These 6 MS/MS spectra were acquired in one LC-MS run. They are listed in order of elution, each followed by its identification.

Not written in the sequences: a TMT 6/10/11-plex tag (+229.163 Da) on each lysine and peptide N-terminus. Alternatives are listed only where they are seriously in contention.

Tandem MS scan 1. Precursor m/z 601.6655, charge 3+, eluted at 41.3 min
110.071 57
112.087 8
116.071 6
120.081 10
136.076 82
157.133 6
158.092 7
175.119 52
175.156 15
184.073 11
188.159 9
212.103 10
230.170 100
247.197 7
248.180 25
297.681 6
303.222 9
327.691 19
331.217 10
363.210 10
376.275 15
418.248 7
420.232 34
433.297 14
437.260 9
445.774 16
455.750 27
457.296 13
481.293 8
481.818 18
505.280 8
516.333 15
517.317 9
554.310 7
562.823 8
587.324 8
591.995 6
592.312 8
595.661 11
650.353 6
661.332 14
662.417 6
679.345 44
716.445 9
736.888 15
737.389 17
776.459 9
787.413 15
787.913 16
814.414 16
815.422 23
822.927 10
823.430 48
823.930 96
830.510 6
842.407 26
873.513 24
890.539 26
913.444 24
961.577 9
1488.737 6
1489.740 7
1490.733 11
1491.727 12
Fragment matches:
  112.087 R-NH3 immonium
  120.081 F immonium
  136.076 Y immonium
  158.092 y1-NH3
  175.119 y1
  230.170 intact tag
  303.222 a1
  331.217 b1
  418.248 b2
  437.260 y5-NH3^2
  445.774 y5^2
  481.293 y6^2
  505.280 b3
  554.310 y7-NH3^2
  562.823 y7^2
  592.312 b4
  595.661 parent-H2O^3
  661.332 b5-H2O
  662.417 y3-NH3
  679.345 b5
  736.888 y11^2
  737.389 y11^2 isotope
  776.459 y4-NH3
  814.414 a6
  842.407 b6
  873.513 y5-NH3
  890.539 y5
  913.444 b7
  961.577 y6
Interpretation: TSSSSYAPNFKR - high
Modified residues: only the fixed ones; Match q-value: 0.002

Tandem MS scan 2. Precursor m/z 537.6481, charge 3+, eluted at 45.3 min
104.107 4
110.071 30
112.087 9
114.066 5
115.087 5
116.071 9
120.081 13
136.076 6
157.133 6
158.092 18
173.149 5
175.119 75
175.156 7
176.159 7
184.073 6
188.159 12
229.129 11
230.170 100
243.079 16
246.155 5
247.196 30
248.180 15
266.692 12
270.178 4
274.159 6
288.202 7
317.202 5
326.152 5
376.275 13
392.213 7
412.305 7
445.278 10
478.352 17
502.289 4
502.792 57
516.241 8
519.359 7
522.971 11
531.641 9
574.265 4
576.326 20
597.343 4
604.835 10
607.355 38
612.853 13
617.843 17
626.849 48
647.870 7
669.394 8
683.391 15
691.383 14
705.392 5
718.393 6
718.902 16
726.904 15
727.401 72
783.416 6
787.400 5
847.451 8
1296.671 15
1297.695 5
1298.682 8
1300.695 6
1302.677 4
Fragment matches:
  112.087 R-NH3 immonium
  120.081 F immonium
  158.092 y1-NH3
  175.119 y1
  229.129 y2-NH3
  230.170 intact tag
  246.155 y2
  317.202 b1
  445.278 b4^2
  502.792 b5^2
  531.641 parent-H2O^3
  576.326 b6^2
  597.343 y8^2
  607.355 y5
  617.843 b7-H2O^2
  626.849 b7^2
  647.870 y9^2
  683.391 b8^2
Interpretation: STNKDFTLAR - high
Modified residues: only the fixed ones; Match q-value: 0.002

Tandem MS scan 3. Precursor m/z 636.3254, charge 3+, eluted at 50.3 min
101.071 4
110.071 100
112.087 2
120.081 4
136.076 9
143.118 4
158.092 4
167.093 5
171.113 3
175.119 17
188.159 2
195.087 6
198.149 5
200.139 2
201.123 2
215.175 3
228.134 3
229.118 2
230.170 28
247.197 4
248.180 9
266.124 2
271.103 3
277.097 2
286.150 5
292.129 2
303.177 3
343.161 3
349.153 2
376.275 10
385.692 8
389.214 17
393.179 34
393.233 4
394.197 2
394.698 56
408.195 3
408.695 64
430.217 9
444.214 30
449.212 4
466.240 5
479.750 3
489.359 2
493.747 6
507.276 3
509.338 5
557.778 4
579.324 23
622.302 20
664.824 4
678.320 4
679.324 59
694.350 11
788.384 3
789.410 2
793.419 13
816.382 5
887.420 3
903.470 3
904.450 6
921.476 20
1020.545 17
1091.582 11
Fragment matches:
  101.071 Q immonium
  110.071 H immonium
  112.087 R-NH3 immonium
  136.076 Y immonium
  143.118 int(AV-CO)
  158.092 y1-NH3
  167.093 int(GH-CO)
  171.113 int(AV)
  175.119 y1
  195.087 int(GH)
  200.139 int(VQ-CO)
  201.123 int(DI-CO)
  228.134 int(VQ)
  229.118 int(DI)
  230.170 intact tag
  266.124 int(GHA)
  286.150 y2-NH3
  292.129 int(YQ)
  303.177 y2
  343.161 int(QVD)
  393.233 b1
  408.695 b5^2
  444.214 b6^2
  449.212 y3-NH3
  466.240 y3
  493.747 b7^2
  507.276 b2
  557.778 b8^2
  579.324 y4
  622.302 b3
  664.824 b10^2
  679.324 b4
  694.350 y5
  788.384 a5
  793.419 y6
  816.382 b5
  887.420 b6
  903.470 y7-H2O
  904.450 y7-NH3
  921.476 y7
  1020.545 y8
  1091.582 y9
Interpretation: YNDGHAVQVDIYQR - high
Modified residues: only the fixed ones; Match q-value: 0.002

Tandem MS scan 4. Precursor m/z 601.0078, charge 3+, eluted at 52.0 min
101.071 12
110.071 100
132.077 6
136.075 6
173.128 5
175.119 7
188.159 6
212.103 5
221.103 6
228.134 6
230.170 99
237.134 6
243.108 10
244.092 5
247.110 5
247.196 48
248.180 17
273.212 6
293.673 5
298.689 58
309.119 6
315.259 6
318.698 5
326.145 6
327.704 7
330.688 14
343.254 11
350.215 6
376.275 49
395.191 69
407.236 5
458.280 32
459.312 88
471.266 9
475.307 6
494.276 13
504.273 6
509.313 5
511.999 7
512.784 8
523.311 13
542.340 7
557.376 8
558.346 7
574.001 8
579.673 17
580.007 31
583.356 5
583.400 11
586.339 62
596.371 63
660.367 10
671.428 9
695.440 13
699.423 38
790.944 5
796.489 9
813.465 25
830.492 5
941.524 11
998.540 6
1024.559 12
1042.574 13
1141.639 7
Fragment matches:
  101.071 Q immonium
  110.071 H immonium
  230.170 intact tag
  298.689 y3-CH4SO^2
  315.259 a1
  330.688 y3^2
  343.254 b1
  376.275 y1
  458.280 b2
  459.312 y2-CH4SO
  523.311 y2
  558.346 a3
  579.673 parent-CH4SO^3
  580.007 parent-CH4SO^3 isotope
  586.339 b3
  596.371 y3-CH4SO
  660.367 y3
  671.428 a4
  695.440 y4-CH4SO
  699.423 b4
  796.489 y5-CH4SO
  813.465 b5
  941.524 b6
  1024.559 b7-H2O
  1042.574 b7
  1141.639 b8
Interpretation: IDQINQTVHM[+15.9949]K - high
Modified residues: oxidation on M10; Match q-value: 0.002

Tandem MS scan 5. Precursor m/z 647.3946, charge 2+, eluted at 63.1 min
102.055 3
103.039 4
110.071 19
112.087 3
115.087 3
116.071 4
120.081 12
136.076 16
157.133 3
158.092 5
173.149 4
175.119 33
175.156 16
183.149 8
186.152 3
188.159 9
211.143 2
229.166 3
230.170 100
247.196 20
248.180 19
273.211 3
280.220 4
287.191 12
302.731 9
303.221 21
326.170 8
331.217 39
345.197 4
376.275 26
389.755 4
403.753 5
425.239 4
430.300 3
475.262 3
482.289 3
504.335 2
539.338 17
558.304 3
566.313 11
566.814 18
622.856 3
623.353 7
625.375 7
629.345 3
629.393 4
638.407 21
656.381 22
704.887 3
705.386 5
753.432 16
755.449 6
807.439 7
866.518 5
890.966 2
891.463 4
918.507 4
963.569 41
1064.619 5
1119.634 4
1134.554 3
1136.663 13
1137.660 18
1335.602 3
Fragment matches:
  136.076 Y immonium
  230.170 intact tag
  303.221 a1
  326.170 int(PID)
  331.217 b1
  376.275 y1
  425.239 int(PIDV)
  482.289 y6^2
  539.338 y2
  638.407 y3
  656.381 b4
  753.432 y4
  755.449 b5
  866.518 y5
  918.507 b6
  963.569 y6
Interpretation: TPIDVYK - high
Modified residues: only the fixed ones; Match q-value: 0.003

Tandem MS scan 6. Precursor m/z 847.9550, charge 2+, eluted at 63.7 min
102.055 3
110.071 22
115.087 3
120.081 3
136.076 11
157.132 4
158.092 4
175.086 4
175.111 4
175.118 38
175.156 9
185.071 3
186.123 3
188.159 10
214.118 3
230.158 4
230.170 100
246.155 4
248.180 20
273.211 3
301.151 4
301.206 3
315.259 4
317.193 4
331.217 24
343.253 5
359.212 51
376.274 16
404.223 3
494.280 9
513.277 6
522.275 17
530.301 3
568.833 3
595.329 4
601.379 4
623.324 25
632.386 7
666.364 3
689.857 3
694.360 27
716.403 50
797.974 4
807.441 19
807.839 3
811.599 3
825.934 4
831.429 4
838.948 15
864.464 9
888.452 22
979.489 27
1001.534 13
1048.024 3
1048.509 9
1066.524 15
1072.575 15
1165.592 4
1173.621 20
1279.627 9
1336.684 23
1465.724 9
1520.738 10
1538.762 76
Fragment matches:
  102.055 E immonium
  136.076 Y immonium
  158.092 y1-NH3
  175.118 y1
  186.123 int(VN-CO)
  214.118 int(VN)
  230.170 intact tag
  246.155 y2
  301.151 int(SVN)
  317.193 y3
  331.217 a1
  359.212 b1
  494.280 a2
  513.277 y5-NH3
  522.275 b2
  530.301 y5
  595.329 a3
  623.324 b3
  666.364 a4
  694.360 b4
  716.403 y7
  807.441 b5
  831.429 y8
  838.948 parent-H2O^2
  864.464 b6
  888.452 y9
  979.489 b7
  1001.534 y10
  1048.509 b8-H2O
  1066.524 b8
  1072.575 y11
  1165.592 b9
  1173.621 y12
  1279.627 b10
  1336.684 y13
Interpretation: EYTALGDSVNVAAR - high
Modified residues: only the fixed ones; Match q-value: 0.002

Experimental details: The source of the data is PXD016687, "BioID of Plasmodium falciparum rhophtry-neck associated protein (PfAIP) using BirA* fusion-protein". The sample was sourced from Plasmodium falciparum. Recorded for this sample: material: schizont-infected erythrocytes; genotype: PfAIP-2xFKBP-GFP with mCherry-FRB-BirA* ligase; extract: streptavidin enrichment of biotinylated proteins; method: TMT labelling, nanoLC-MS/MS Q Exactive Plus, positive DDA; mixed samples: rapalog-treated and untreated. The proteins were cleaved with trypsin.